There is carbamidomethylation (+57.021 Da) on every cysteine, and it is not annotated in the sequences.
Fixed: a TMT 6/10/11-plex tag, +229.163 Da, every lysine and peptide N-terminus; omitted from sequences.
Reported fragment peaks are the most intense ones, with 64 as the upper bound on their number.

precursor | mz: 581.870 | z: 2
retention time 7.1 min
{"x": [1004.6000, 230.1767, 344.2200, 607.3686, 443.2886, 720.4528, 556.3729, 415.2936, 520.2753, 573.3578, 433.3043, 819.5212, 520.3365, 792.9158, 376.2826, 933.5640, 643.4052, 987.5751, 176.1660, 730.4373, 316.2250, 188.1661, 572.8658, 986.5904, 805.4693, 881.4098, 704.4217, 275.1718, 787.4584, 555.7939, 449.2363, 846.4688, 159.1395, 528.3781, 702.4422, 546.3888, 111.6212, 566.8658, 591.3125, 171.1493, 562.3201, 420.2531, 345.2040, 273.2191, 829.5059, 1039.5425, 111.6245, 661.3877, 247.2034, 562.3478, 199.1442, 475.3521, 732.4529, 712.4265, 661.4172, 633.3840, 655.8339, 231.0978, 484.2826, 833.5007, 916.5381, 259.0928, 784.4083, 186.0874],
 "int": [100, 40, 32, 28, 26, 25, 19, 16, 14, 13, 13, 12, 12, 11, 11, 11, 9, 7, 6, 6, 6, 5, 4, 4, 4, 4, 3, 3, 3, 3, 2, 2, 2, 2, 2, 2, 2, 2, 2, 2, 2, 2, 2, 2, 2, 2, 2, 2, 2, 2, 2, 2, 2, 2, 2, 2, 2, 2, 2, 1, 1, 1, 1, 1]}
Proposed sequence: NVLSSGK
Assignment confidence: 99%
Close rivals: none
Modifications: only the fixed ones | Elemental formula: C45[13C]8H93N11[15N]2O15 | Theoretical neutral mass: 1161.7123 Da | Share of listed intensity explained: 47% | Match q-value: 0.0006 | From protein: Large ribosomal subunit protein uL24 (rplX, P60625) | Taxon: Escherichia coli | Observed mass: 1161.725 Da
Peak identities: b(1)+ 344.2200; y(4)+ 607.3686; b(2)+ 443.2886; y(5)+ 720.4528; b(3)+ 556.3729; a(2)+ 415.2936; prec-NH3++ 573.3578; y(2)+ 433.3043; y(6)+ 819.5212; y(3)+ 520.3365; y(1)+ 376.2826; b(4)+ 643.4052; b(5)+ 730.4373; a(1)+ 316.2250; prec-H2O++ 572.8658; b(6)+ 787.4584; a(3)+ 528.3781; y(5)-H2O+ 702.4422; b(5)-H2O+ 712.4265

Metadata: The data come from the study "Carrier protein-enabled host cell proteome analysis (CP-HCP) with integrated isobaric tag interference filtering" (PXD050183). Origin (species): Escherichia coli. Protease for the digest: trypsin. The peptide ions were fragmented by HCD; the mass spectrometer was Orbitrap Fusion.